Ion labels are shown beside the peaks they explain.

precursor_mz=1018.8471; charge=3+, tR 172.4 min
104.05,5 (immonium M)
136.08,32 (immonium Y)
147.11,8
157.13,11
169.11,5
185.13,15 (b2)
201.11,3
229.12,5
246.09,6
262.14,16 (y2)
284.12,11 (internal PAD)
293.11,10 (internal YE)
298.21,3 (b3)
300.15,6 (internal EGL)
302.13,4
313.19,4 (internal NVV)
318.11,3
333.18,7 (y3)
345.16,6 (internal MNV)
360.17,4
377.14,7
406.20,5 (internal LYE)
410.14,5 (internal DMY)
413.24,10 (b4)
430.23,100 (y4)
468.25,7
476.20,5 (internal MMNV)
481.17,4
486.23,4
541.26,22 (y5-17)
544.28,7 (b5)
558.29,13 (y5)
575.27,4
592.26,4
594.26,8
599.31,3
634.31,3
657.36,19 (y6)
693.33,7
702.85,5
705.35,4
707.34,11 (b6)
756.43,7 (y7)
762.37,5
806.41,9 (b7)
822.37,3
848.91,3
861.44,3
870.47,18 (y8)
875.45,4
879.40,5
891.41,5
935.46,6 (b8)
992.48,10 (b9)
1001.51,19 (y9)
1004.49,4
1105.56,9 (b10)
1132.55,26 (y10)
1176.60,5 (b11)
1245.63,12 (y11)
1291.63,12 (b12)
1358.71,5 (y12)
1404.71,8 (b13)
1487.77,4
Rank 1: ALIDMYVEGLADLYELIMMNVVQPADK - 99%
Mods: none; Elemental formula: C137H220N30O42S3; Bond coverage: 23 of 26; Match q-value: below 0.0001; Order not shown by the fragments: A1-L2, Y14-E15, D26-K27

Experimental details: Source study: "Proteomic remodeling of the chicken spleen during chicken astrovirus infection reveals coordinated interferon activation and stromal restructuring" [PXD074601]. Taxon: Gallus gallus. Sample details: strain: specific-pathogen-free White Leghorn; material: spleen; time: 4 days post-infection. Digestion protease: trypsin. Which instrument? Q Exactive.